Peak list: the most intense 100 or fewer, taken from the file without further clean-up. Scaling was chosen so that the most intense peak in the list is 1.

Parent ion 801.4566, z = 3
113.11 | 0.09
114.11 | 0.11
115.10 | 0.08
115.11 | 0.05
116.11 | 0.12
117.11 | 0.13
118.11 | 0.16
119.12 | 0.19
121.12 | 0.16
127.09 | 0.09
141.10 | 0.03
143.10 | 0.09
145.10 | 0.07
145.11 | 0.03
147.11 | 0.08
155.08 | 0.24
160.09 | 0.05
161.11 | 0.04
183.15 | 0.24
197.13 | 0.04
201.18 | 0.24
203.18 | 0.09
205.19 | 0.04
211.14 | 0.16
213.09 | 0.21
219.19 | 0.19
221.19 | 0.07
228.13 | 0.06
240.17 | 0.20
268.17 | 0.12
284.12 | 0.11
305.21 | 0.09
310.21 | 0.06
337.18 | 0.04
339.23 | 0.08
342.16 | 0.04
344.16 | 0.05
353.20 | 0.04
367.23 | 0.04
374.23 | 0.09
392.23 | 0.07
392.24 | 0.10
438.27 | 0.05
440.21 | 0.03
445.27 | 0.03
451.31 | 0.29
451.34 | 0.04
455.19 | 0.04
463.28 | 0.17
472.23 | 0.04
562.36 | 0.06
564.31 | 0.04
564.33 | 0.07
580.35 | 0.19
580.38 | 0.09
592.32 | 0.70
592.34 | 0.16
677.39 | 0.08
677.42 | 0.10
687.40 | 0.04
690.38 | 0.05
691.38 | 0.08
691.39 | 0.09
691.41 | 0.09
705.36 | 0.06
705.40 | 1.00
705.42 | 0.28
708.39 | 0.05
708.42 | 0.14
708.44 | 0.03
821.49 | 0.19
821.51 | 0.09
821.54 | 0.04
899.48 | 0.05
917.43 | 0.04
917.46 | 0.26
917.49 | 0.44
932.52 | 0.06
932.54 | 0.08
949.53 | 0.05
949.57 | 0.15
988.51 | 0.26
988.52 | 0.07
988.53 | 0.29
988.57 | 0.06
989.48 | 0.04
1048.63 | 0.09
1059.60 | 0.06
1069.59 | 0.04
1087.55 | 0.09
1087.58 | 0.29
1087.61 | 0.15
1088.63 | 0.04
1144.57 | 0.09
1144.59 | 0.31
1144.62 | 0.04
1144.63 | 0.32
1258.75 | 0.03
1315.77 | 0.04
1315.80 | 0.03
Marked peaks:
m/z 113.11: reporter
m/z 114.11: reporter
m/z 115.10: reporter
m/z 115.11: reporter
m/z 116.11: reporter
m/z 117.11: reporter
m/z 118.11: reporter
m/z 119.12: reporter
m/z 121.12: reporter
m/z 268.17: int GPI
m/z 284.12: int PDA
m/z 310.21: int PIV
m/z 367.23: int VGPI
m/z 392.24: b1
m/z 438.27: int PIVQ
m/z 440.21: int PDAVG
m/z 445.27: b2-H2O
m/z 451.31: y1
m/z 463.28: b2
m/z 562.36: y2-H2O
m/z 564.33: a3
m/z 580.35: y2
m/z 592.32: b3
m/z 687.40: b4-H2O
m/z 691.39: y3-NH3
m/z 705.42: b4
m/z 708.42: y3
m/z 821.51: y4
m/z 899.48: b6-H2O
m/z 917.49: b6
m/z 932.54: y5-NH3
m/z 949.57: y5
m/z 988.52: b7
m/z 1048.63: y6
m/z 1059.60: a8
m/z 1069.59: b8-H2O
m/z 1087.61: b8
m/z 1144.62: b9
m/z 1258.75: y8
m/z 1315.80: y9
Possible identities:
#1 [+304.2054]-SAELPDAVGPIVQLQEK[+304.2054] [99%]
Modified residues: an iTRAQ 8-plex tag on the N-terminus and an iTRAQ 8-plex tag on K17
Precursor mass error: -8.2 ppm
Matched intensity: 41%
Cleavages seen: 14 of 16
Organism: Mus musculus
Observed mass: 2401.348 Da
Stretches of unproven order: P5-D6, P10-I11

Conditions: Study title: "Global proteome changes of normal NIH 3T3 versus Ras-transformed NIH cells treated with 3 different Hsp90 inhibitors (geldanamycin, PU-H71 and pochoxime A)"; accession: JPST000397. Biological source: Mus musculus. Sample conditions: material: cultured fibroblast cells; time: 24 h treatment; medium: DMEM with 10% fetal bovine serum; mixed in run: normal NIH-3T3 and Ras-transformed NIH-3T3 cells treated with vehicle (DMSO), geldanamycin, PU-H71 or pochoxime A. Digestion enzyme: trypsin. These spectra were measured on TripleTOF 5600.